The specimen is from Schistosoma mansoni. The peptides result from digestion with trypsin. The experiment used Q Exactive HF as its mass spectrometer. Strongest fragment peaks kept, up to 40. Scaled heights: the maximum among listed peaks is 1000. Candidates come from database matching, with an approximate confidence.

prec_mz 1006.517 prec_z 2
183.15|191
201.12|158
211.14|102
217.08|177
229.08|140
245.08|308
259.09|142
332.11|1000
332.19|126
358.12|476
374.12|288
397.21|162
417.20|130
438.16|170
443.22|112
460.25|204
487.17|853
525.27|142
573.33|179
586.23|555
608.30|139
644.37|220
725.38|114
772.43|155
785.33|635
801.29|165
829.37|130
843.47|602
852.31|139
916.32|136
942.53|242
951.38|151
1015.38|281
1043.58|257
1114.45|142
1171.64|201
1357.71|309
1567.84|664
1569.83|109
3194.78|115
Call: TDDIPLGEQTVAQAIQNAK (secure, 99%)
Modifications: none
Chemical formula: C85H142N24O32
Bonds covered: 13 of 18
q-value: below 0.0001
Protein match: Coatomer subunit zeta (G4V8D5)
Species: Schistosoma mansoni
Measured neutral mass: 2011.019 Da
Residues whose order the peaks leave open: T1-D2, P5-L6, G7-E8, N17-K19
Fragment annotation:
183.15|191 internal IP-28
201.12|158 y2-17
211.14|102 internal IP
217.08|177 b2
229.08|140 unassigned
245.08|308 unassigned
259.09|142 unassigned
332.11|1000 b3
332.19|126 y3
358.12|476 unassigned
374.12|288 unassigned
397.21|162 internal PLGE
417.20|130 unassigned
438.16|170 unassigned
443.22|112 y4-17
460.25|204 y4
487.17|853 unassigned
525.27|142 internal PLGEQ
573.33|179 y5
586.23|555 unassigned
608.30|139 unassigned
644.37|220 y6
725.38|114 unassigned
772.43|155 y7
785.33|635 unassigned
801.29|165 unassigned
829.37|130 unassigned
843.47|602 y8
852.31|139 unassigned
916.32|136 unassigned
942.53|242 y9
951.38|151 unassigned
1015.38|281 unassigned
1043.58|257 y10
1114.45|142 unassigned
1171.64|201 y11
1357.71|309 y13
1567.84|664 y15
1569.83|109 unassigned
3194.78|115 unassigned